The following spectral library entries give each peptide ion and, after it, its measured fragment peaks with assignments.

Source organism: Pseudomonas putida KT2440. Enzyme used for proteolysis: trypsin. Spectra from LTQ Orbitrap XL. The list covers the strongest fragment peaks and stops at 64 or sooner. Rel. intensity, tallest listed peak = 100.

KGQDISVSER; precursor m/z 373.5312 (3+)
84.081 <58> [K-NH3 immonium]
86.097 <100> [L/I immonium]
110.072 <6>
129.102 <50>
130.086 <3>
136.075 <6>
147.113 <25>
159.113 <19>
175.119 <37> [y1]
183.112 <12>
193.098 <10>
244.167 <6>
257.653 <17>
275.124 <8>
284.125 <3>
356.183 <59> [b7-NH3²⁺]
363.713 <3>
391.193 <77> [y3]
429.208 <43> [b4]
448.265 <6>
490.262 <31> [y4]
502.764 <6>
577.292 <54> [y5]
Match probability: 90%
Alternatives: KGQEVSVSER [5%]

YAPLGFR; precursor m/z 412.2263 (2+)
67.542 <5>
70.066 <66> [P immonium]
72.081 <19>
84.081 <5>
86.097 <100> [L/I immonium]
120.081 <13> [F immonium]
129.103 <9>
136.075 <40> [Y immonium]
175.120 <2> [y1]
183.149 <13>
185.165 <8>
199.106 <2>
199.180 <38>
207.112 <27> [a2]
213.160 <6>
226.154 <5>
227.102 <24>
235.108 <2> [b2]
244.166 <16>
295.176 <38> [y5²⁺]
379.210 <16> [y3]
492.292 <13> [y4]
503.312 <12>
514.295 <6>
589.345 <30> [y5]
Match probability: 95%

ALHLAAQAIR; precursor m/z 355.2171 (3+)
84.045 <73> [Q-NH3 immonium]
86.097 <77> [L/I immonium]
101.071 <30> [Q immonium]
110.072 <31> [H immonium]
115.086 <11>
120.081 <69>
157.133 <4> [a2]
175.119 <85> [y1]
177.102 <61>
221.128 <46>
239.661 <28>
251.150 <14> [internal LH]
275.180 <9>
288.203 <30> [y2]
322.187 <35> [b3]
345.680 <9>
359.239 <100> [y3]
435.273 <17> [b4]
460.288 <38>
470.271 <61> [y4-NH3]
487.300 <15> [y4]
504.276 <42>
506.308 <40> [b5]
565.354 <5>
577.345 <11> [b6]
Match probability: 99%